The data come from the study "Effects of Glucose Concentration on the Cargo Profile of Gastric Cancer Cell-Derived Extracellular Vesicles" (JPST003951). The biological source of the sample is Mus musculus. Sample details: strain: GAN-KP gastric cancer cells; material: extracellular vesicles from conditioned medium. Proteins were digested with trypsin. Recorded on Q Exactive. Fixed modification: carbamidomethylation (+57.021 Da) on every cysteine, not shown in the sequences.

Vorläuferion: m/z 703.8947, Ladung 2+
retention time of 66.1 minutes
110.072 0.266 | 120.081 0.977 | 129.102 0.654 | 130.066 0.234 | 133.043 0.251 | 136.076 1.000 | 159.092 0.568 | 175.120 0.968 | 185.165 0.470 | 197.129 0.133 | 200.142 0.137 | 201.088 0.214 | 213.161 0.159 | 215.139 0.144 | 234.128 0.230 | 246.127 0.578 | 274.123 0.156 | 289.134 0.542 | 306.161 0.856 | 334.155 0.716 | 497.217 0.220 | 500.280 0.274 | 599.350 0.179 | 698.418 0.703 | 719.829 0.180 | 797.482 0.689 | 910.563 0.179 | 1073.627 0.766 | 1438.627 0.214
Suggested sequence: WFYIVVVPIDR
Confidence in the match: near certain, 99%
Modifications: none; Calculated monoisotopic mass: 1405.7758 Da; Precursor error: -0.7 ppm; Explained intensity: 70%; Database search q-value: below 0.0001; Protein: Receptor-type tyrosine-protein phosphatase F (Ptprf, A2A8L5); Location: 1122-1132; Protein's organism: Mus musculus; Order taken from the database: W1-F2, P8-D10
Peak assignments:
y1: 175.120
y4: 500.280
y5: 599.350
y6: 698.418
y7: 797.482
y8: 910.563
y9: 1073.627
b2: 334.155
b3: 497.217
a2: 306.161
IV-CO internal: 185.165
VP internal: 197.129
IV internal: 213.161
immonium F: 120.081
immonium Y: 136.076
immonium W: 159.092